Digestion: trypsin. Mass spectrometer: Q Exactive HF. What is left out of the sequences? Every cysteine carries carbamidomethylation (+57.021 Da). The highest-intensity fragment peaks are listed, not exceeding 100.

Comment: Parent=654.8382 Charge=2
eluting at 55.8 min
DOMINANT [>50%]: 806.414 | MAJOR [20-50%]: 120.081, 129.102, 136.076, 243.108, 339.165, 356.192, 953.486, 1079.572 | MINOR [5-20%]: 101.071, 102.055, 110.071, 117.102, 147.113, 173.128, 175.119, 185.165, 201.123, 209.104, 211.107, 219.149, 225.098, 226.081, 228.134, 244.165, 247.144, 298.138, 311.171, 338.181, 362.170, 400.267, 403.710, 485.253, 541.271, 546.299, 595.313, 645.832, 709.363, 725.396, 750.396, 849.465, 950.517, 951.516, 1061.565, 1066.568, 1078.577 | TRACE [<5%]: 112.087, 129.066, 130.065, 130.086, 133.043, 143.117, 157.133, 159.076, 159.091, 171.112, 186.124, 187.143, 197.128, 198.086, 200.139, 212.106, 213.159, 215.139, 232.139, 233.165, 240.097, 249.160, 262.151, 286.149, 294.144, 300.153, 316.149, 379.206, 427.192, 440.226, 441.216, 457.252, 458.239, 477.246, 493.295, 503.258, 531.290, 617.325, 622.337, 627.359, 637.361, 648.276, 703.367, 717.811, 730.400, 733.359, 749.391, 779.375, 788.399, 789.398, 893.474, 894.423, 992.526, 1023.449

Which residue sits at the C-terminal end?
The residue is arginine (R).

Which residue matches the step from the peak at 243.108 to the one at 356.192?
Between the peaks lies a gap of 113.084, matching leucine or isoleucine (L/I), for which the residue mass is 113.084.

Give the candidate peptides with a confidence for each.
QNLFPYGSVQR - 99%

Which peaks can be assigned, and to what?
101.07 → a1+
112.09 → imm(R-NH3)
120.08 → imm(F)
136.08 → imm(Y)
175.12 → y1+
200.14 → internal NL-CO
225.10 → b2-H2O+
226.08 → b2-NH3+
228.13 → internal NL
243.11 → b2+
286.15 → y2-NH3+
338.18 → b3-H2O+
339.17 → b3-NH3+
356.19 → b3+
403.71 → y7++
477.25 → y8++
485.25 → b4-H2O+
503.26 → b4+
546.30 → y5+
645.83 → precursor-H2O++
709.36 → y6+
788.40 → y7-H2O+
806.41 → y7+
953.49 → y8+
1066.57 → y9+

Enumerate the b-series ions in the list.
b2, b3 and b4.